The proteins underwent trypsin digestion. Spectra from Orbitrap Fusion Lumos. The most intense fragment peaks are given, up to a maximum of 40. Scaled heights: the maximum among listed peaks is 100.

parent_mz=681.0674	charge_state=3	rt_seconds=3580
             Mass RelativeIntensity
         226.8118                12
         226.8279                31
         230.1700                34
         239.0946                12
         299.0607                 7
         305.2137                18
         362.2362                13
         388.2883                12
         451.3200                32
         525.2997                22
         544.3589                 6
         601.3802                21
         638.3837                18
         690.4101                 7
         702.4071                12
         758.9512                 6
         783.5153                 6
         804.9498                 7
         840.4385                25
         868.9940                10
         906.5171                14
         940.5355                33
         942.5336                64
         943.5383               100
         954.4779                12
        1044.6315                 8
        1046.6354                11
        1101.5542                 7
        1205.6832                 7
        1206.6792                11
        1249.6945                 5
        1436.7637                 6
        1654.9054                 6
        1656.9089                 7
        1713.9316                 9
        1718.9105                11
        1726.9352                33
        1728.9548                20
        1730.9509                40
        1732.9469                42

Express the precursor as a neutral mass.
By the relation M = (m/z − 1.00728) × 3, M is 2040.180 Da.

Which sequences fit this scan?
(+304.21)-GYISDNFGK(+304.21)K(+304.21), probability 99%

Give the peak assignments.
m/z 305.2137: whole tag
m/z 362.2362: b1
m/z 451.3200: y1
m/z 525.2997: b2
m/z 544.3589: y4^2+
m/z 601.3802: y5^2+
m/z 638.3837: b3
m/z 702.4071: y7^2+
m/z 758.9512: y8^2+
m/z 840.4385: b5
m/z 954.4779: b6
m/z 1101.5542: b7

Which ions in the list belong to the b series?
b1, b2, b3, b5, b6 and b7.

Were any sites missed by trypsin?
Missed cleavages: 1; C-terminal to K9.